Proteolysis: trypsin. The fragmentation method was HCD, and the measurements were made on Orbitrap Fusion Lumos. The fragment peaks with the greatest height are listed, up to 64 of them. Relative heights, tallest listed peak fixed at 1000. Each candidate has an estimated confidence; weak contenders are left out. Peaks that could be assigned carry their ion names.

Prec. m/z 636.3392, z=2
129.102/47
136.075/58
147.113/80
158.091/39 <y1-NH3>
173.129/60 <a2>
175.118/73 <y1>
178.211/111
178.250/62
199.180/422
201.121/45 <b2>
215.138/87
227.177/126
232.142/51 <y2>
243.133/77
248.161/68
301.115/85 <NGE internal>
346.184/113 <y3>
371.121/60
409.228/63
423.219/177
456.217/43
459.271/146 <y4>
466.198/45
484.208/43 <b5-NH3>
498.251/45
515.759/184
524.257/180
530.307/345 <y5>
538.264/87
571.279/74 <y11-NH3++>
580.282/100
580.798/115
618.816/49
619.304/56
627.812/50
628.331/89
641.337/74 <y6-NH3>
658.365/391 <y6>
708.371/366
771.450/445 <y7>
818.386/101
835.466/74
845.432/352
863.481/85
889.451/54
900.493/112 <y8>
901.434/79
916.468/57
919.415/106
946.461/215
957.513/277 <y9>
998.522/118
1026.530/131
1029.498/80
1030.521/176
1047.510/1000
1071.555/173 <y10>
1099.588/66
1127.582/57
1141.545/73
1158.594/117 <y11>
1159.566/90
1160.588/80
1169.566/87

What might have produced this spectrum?
LSNGELQAINGR (secure)

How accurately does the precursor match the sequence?
By calculation the m/z is 636.3388, which means an error of +0.7 ppm.